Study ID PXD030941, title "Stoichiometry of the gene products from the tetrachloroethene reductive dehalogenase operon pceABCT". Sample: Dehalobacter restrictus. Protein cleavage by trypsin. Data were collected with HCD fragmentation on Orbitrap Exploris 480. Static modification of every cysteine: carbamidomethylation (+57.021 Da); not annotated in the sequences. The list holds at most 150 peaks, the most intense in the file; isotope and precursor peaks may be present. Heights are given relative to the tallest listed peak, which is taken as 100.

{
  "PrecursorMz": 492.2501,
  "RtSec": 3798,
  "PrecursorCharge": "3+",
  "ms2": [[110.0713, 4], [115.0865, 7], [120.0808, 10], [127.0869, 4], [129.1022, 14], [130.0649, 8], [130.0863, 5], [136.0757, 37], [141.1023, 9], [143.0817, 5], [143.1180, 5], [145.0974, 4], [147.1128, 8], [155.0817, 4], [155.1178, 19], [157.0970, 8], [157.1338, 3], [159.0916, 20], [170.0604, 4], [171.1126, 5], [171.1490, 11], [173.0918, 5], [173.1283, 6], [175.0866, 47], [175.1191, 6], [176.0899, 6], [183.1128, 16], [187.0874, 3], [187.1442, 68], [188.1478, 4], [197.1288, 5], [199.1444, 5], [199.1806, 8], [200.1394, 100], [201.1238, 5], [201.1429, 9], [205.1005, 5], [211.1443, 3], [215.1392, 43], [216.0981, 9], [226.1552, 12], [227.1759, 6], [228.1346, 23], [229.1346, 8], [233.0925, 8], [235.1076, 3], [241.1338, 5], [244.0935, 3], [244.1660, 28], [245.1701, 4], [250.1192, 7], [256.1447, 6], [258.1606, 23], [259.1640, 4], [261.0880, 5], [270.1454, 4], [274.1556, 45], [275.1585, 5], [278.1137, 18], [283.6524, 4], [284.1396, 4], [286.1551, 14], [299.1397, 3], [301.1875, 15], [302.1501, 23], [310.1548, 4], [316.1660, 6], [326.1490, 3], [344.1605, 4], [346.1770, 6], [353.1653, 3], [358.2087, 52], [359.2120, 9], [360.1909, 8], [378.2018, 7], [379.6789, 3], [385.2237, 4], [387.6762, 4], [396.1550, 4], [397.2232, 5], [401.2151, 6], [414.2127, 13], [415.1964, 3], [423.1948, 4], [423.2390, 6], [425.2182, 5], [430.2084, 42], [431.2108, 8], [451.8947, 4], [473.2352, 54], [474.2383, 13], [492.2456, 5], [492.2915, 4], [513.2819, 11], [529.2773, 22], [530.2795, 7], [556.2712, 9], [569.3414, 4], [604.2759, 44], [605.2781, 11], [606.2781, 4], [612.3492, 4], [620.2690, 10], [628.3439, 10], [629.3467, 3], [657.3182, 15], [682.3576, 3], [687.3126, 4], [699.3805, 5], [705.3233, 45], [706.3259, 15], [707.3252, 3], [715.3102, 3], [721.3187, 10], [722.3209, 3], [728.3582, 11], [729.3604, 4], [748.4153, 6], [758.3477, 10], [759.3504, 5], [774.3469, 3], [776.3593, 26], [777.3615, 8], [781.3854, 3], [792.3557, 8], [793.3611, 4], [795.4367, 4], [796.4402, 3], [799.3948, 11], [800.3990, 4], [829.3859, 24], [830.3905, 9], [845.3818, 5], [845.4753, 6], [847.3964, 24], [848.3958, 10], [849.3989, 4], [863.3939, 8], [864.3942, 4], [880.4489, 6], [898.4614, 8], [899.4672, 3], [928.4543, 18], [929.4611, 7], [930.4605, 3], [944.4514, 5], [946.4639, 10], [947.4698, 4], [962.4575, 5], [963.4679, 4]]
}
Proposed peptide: NIW(+15.99)VVAATMN(+0.98)GGPK, confident
Elemental formula: C65H103N17O20S
Theoretical neutral mass: 1473.7286 Da
Mass error: -0.1 ppm
Backbone bonds with an ion: 12 of 13
Protein: Pyridoxamine 5'-phosphate oxidase family protein (GQ588_10300, A0A857DJ64)
Protein positions: 62-75
Protein's organism: Dehalobacter restrictus
Neutral mass: 1473.728 Da
Order not shown by the fragments: N1-I2
Annotation:
115.0865  int. AA-CO
127.0869  int. GP-CO
129.1022  y1-H2O
130.0863  y1-NH3
143.0817  int. AA
143.1180  int. VA-CO
145.0974  int. AT-CO
147.1128  y1
155.0817  int. GP
159.0916  imm. W
171.1126  int. VA
171.1490  int. VV-CO
173.0918  int. AT
199.1444  int. VV
200.1394  a2
201.1429  a2 isotope
226.1552  y2-H2O
228.1346  b2
244.1660  y2
245.1701  y2 isotope
274.1556  int. W(+15.99)V-CO
275.1585  int. W(+15.99)V-CO isotope
301.1875  y3
302.1501  int. W(+15.99)V
316.1660  int. IW(+15.99)
344.1605  y7-H2O²⁺
353.1653  y7²⁺
358.2087  y4
359.2120  y4 isotope
379.6789  y8-H2O²⁺
401.2151  int. W(+15.99)VV
415.1964  y9-H2O²⁺
430.2084  b3
431.2108  b3 isotope
473.2352  y5
474.2383  y5 isotope
529.2773  b4
530.2795  b4 isotope
604.2759  y6
605.2781  y6 isotope
606.2781  y6 2nd isotope
628.3439  b5
629.3467  b5 isotope
682.3576  b6-NH3
687.3126  y7-H2O
699.3805  b6
705.3233  y7
706.3259  y7 isotope
707.3252  y7 2nd isotope
758.3477  y8-H2O
759.3504  y8-H2O isotope
776.3593  y8
777.3615  y8 isotope
829.3859  y9-H2O
830.3905  y9-H2O isotope
847.3964  y9
848.3958  y9 isotope
849.3989  y9 2nd isotope
928.4543  y10-H2O
929.4611  y10-H2O isotope
930.4605  y10-H2O 2nd isotope
946.4639  y10
947.4698  y10 isotope